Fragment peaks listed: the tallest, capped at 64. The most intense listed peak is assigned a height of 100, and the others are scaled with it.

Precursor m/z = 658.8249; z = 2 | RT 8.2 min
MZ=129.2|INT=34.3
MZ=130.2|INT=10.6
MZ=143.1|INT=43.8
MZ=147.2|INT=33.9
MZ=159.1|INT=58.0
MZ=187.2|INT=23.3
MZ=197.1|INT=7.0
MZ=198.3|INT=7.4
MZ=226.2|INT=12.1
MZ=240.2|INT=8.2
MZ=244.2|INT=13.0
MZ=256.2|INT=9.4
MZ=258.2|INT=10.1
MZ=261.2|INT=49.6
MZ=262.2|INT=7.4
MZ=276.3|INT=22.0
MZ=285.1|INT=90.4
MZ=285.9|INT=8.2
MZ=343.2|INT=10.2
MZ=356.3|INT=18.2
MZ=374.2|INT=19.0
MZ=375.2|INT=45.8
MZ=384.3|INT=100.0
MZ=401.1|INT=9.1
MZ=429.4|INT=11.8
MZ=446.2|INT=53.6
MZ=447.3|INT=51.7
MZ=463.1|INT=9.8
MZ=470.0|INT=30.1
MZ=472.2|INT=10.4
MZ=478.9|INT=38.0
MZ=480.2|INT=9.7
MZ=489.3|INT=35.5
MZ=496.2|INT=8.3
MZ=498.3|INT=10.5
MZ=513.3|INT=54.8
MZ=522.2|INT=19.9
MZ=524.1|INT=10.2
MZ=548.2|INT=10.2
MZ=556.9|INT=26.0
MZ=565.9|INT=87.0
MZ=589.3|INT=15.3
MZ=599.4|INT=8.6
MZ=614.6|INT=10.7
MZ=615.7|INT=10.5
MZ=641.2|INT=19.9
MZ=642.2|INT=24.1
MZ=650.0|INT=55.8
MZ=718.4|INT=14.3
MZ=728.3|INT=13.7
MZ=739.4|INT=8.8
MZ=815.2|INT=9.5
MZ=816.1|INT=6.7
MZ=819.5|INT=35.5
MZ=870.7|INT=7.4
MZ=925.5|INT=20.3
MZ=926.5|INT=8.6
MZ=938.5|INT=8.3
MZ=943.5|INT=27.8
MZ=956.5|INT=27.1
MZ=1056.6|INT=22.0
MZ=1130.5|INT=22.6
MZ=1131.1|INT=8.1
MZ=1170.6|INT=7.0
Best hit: SVSSHTESQINK (prob. 99%)
PTMs: none
Chemical formula: C53H89N17O22
Calculated monoisotopic mass: 1315.6368 Da
Bonds covered: 8 of 11
Protein: Aurora kinase A- and ninein-interacting protein (AUNIP, Q9H7T9)
Residues the ladder does not order: S1-V2, S8-Q9
Fragment assignments: 147.2 is y1, 261.2 is y2, 589.3 is y5, 718.4 is y6, 819.5 is y7, 956.5 is y8, 478.9 is y8^2, 1130.5 is y10, 565.9 is y10^2, 187.2 is b2, 498.3 is b5, 599.4 is b6, 728.3 is b7, 943.5 is b9, 472.2 is b9^2, 1056.6 is b10, 1170.6 is b11, 129.2 is y1-H2O, 244.2 is y2-NH3, 356.3 is y3-H2O, 256.2 is b3-H2O, 343.2 is b4-H2O, 925.5 is b9-H2O, 159.1 is a2, 650.0 is p-H2O^2, 926.5 is b9-H2O iso1

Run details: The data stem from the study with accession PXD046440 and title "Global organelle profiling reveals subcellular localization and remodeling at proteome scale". Species in the dataset: Homo sapiens and Human coronavirus OC43. Experimental condition: strain: HEK293; material: cells. Protein digestion was performed with trypsin. How were the spectra acquired? On Orbitrap Fusion Lumos, using HCD. Fragment tolerance: 0.5 m/z.